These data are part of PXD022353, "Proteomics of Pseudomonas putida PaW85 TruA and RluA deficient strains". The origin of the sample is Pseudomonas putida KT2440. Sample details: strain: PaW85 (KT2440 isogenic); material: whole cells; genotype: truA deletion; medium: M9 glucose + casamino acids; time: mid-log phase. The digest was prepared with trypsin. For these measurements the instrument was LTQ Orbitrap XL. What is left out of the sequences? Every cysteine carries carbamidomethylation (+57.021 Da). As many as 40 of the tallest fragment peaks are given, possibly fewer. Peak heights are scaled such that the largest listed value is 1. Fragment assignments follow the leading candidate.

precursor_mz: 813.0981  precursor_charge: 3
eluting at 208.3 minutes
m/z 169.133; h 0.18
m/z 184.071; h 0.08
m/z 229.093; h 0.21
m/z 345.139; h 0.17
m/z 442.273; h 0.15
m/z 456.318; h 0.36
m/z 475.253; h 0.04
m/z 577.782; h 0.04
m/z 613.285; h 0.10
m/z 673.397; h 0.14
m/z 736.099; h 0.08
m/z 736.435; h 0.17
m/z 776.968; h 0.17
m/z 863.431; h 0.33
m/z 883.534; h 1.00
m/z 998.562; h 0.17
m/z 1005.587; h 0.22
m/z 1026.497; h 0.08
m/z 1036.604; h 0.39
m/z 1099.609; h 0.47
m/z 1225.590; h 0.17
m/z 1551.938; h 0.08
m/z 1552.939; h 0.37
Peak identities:
673.397 y6
883.534 y8 +PL
442.273 y8++
998.562 y9 +D
1099.609 y10 +T
863.431 b7
1026.497 b8 +Y
577.782 b9++ +Q
1225.590 b10 +A
Call: NLHQQLEYQAITDPLTGLLNR
Certainty: 90%
Alternative assignments: none
Modified residues: none
Elemental formula: C107H173N31O34
Monoisotopic mass: 2436.2761 Da
Intensity explained: 49%
Bonds covered: 8 of 20
From protein: Diguanylate cyclase (PP_4959, Q88D68)
Residues: 269-289
Species: Pseudomonas putida
Order not fixed by the main ion series: N1-E7, P14-L15, T16-R21